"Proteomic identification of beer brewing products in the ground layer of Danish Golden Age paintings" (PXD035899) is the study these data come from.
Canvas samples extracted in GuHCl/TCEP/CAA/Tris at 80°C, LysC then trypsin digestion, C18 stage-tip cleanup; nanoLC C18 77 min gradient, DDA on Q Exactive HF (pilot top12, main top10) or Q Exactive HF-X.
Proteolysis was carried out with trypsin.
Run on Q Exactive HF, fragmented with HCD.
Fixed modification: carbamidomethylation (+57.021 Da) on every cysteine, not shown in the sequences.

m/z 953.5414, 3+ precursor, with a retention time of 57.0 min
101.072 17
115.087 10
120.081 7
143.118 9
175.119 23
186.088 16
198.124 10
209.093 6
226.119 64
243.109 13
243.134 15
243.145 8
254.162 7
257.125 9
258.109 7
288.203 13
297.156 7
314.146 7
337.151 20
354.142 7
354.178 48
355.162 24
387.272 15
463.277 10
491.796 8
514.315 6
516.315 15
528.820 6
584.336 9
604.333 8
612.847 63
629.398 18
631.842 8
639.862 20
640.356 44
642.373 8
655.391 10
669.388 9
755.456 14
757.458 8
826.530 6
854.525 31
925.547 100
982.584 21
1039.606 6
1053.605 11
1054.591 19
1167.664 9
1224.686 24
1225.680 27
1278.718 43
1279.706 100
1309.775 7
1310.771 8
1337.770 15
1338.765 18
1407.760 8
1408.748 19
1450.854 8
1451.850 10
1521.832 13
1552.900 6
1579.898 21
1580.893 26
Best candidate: RPLFQLVQGQGIIQ(deam)PQQ(deam)PAQLEVIR - 70%; or RPLFQLVQGQGIIQ(deam)PQ(deam)QPAQLEVIR - 30%
Observed mass: 2857.602 Da
Matched peaks (best match): y8+ = 925.547, y11+ = 1279.706, internal-PQ = 226.119, b11++ = 612.847, y11++ = 640.356, b7+ = 854.525, b11+ 13C = 1225.680, b14+ 13C = 1580.893, internal-Q(deam)PQ = 355.162, b11+ = 1224.686, y1+ = 175.119, b8+ = 982.584, b14+ = 1579.898, y9+ = 1054.591, y12+ = 1408.748, y5+ = 629.398, b12+ 13C = 1338.765, imm(Q) = 101.072, internal-QG = 186.088, b12+ = 1337.770, y3+ = 387.272, internal-IQ(deam) = 243.134, y4+ = 516.315, b6+ = 755.456, internal-GQG = 243.109, y13+ = 1521.832, y2+ = 288.203, y8++ = 463.277, internal-PQ-CO = 198.124, b13+ 13C = 1451.850, b12++ = 669.388, b10+ = 1167.664, b10++ = 584.336, b5+ = 642.373, b11-NH3++ = 604.333, b13+ = 1450.854, a12+ 13C = 1310.771, y6+ = 757.458, b8++ = 491.796, y11-NH3++ = 631.842, a12+ = 1309.775, internal-QQ(deam) = 258.109, internal-PAQ = 297.156, b2+ = 254.162, imm(F) = 120.081, internal-QGQ = 314.146, b9+ = 1039.606, b4+ = 514.315, a7+ = 826.530